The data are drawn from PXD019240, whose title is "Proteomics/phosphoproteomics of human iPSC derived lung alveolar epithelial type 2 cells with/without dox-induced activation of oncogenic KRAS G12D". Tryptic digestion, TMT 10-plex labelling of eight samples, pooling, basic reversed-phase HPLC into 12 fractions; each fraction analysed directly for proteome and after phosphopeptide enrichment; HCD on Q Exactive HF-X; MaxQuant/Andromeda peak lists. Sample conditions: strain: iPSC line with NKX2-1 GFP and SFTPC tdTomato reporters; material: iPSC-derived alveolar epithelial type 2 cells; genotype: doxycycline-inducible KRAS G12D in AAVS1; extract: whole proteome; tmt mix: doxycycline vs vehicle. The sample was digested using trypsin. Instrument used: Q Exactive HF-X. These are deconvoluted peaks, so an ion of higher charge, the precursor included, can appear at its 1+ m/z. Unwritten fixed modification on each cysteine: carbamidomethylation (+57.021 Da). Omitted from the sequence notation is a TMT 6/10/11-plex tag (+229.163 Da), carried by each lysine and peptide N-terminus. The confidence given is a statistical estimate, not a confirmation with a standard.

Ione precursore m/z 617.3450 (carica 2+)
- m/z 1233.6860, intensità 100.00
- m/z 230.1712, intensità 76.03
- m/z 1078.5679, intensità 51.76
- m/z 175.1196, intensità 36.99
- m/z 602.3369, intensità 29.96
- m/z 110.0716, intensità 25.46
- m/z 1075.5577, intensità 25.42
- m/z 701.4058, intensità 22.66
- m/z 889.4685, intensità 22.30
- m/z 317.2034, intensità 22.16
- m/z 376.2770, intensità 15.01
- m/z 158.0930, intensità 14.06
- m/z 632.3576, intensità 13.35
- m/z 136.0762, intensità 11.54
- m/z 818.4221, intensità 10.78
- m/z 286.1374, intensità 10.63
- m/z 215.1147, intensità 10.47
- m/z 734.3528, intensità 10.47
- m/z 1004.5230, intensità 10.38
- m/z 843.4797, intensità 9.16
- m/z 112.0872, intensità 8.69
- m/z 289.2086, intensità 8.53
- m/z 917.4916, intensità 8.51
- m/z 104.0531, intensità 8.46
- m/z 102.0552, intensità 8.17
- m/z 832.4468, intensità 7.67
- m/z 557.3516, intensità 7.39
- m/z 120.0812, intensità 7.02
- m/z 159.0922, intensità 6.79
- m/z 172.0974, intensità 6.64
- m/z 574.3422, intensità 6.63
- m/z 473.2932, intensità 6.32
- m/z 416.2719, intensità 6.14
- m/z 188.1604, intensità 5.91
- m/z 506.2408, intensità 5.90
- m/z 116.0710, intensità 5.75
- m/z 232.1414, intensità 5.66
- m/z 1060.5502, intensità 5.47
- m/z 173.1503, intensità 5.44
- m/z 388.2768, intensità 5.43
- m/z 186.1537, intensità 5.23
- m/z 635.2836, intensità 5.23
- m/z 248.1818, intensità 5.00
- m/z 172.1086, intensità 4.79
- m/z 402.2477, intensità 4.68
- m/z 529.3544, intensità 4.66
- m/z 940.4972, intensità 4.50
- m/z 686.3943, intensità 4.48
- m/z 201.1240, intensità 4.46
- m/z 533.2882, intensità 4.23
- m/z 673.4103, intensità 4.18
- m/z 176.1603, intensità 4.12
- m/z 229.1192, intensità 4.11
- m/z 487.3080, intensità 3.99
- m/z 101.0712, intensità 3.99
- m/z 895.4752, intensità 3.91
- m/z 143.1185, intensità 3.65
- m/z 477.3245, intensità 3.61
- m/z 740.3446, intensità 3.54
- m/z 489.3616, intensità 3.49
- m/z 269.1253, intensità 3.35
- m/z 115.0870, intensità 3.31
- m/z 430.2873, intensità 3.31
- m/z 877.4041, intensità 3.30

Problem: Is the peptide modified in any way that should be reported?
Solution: No, nothing to report.

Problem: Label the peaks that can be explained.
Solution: imm(E) 102.06; imm(M) 104.05; imm(R-NH3) 112.09; y_1-NH3 158.09; y_1 175.12; y_2-NH3 215.11; tag ion 230.17; y_2 232.14; a_1 289.21; b_1 317.20; a_2 388.28; y_4 402.25; b_2 416.27; b_3 473.29; y_5 533.29; a_4 574.34; b_4 602.34; y_6 632.36; a_5 673.41; b_5 701.41; y_8 818.42; b_6 832.45; b_7 889.47; y_9 917.49; precursor 1233.69

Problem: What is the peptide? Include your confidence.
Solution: SVGEVMGIGR
Assignment confidence: high, 99%

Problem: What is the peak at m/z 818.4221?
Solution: You are looking at y_8 at m/z 818.4221, which corresponds to the last 8 residues (GEVMGIGR), charge 1+.

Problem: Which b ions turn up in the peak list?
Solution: b1, b2, b3, b4, b5, b6 and b7.

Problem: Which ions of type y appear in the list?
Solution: y1, y2, y4, y5, y6, y8 and y9.

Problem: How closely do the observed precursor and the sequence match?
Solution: The m/z should be 617.3448 in theory, so the error is +0.4 ppm.